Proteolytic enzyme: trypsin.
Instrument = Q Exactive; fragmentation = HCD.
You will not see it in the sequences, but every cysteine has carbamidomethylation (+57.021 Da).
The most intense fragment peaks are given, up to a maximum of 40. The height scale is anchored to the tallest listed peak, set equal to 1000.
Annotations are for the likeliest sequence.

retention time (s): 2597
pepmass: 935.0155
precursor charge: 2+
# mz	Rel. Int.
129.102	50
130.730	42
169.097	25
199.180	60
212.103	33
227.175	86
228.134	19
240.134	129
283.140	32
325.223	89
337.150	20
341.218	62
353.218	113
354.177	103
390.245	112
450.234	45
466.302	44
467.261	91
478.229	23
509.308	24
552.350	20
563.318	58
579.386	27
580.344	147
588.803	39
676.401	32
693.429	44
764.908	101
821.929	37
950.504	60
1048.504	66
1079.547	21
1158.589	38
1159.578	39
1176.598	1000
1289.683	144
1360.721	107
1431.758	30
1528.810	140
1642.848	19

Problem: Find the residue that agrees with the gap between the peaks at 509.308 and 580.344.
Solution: Here the gap is 71.036, a match for alanine (A) with its residue mass of 71.037.

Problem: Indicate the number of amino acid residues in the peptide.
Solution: It contains 17 residues.

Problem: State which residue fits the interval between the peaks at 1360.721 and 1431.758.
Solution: Gap: 71.037 | Match: alanine (A) | Residue mass: 71.037

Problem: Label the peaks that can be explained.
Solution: y3 (390.245); y8 (950.504); y9 (1079.547); y10 (1176.598); y10²⁺ (588.803); y11 (1289.683); y12 (1360.721); y13 (1431.758); y14 (1528.810); y14²⁺ (764.908); y15 (1642.848); y15²⁺ (821.929); b2 (227.175); b3 (341.218); b5 (509.308); b6 (580.344); b7 (693.429); y1-H2O (129.102); y10-H2O (1158.589); y10-NH3 (1159.578); b6-NH3 (563.318); b7-NH3 (676.401); a2 (199.180); a6 (552.350); internal PA (169.097); internal NP (212.103); internal LN (228.134); internal PAA (240.134); internal NPA (283.140); internal PAAI (353.218); internal NPAA (354.177)

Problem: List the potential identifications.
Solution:
1. ILNPAAIPEGQFIDSRK: 99%

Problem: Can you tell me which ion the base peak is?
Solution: The peak at m/z 1176.598 is assigned to y10, which represents the last 10 residues (PEGQFIDSRK), charge 1+.

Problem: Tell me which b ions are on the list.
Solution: b2, b3, b5, b6 and b7.

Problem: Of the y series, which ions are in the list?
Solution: y3, y8, y9, y10, y11, y12, y13, y14 and y15.